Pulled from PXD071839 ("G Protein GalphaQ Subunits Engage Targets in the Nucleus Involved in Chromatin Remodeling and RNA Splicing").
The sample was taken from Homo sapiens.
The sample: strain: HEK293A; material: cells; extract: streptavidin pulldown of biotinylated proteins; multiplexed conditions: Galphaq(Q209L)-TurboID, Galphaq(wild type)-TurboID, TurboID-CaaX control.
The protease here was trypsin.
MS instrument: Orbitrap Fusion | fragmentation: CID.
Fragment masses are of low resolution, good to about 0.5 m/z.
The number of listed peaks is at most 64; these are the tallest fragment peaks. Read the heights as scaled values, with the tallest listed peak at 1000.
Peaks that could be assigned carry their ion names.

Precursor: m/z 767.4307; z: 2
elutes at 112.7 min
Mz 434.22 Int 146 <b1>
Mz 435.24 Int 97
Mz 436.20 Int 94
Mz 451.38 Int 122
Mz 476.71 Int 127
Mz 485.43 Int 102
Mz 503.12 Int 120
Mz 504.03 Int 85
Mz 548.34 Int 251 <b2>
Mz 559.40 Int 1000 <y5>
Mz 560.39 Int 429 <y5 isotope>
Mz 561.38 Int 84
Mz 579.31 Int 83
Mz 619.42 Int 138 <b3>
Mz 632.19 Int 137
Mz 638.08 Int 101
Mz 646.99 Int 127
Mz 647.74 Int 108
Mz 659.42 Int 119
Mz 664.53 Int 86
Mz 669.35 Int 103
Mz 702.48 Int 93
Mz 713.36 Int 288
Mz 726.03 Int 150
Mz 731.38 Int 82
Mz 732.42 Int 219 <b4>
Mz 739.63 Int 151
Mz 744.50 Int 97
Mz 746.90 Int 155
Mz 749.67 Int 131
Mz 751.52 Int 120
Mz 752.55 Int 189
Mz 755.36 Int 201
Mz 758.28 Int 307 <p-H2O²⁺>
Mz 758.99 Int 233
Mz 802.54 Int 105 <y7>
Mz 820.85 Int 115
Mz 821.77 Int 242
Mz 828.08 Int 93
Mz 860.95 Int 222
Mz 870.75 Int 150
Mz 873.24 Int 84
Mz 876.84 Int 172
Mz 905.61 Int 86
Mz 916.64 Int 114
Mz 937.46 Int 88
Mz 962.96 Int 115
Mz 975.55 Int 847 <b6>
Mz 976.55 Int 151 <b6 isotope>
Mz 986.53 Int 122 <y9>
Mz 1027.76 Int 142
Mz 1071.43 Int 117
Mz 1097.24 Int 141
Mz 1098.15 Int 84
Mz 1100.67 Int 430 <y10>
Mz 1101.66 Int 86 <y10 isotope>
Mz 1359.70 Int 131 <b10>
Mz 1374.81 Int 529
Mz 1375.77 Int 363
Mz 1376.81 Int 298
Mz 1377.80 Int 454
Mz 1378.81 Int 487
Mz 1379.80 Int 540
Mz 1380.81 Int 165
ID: (tmtpro)-ENALQDSILAR (confidence 99%)
Chemical formula: C59[13C]7H113N17[15N]2O22
Calculated mass: 1532.8483 Da
Mass error: -1.0 ppm
Matched intensity: 34%
Cleavages seen: 6 of 10
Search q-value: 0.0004
From protein: Utrophin (UTRN, P46939)
Residues: 2476-2486
Species: Homo sapiens
Stretches of unproven order: Q5-D6, S7-A10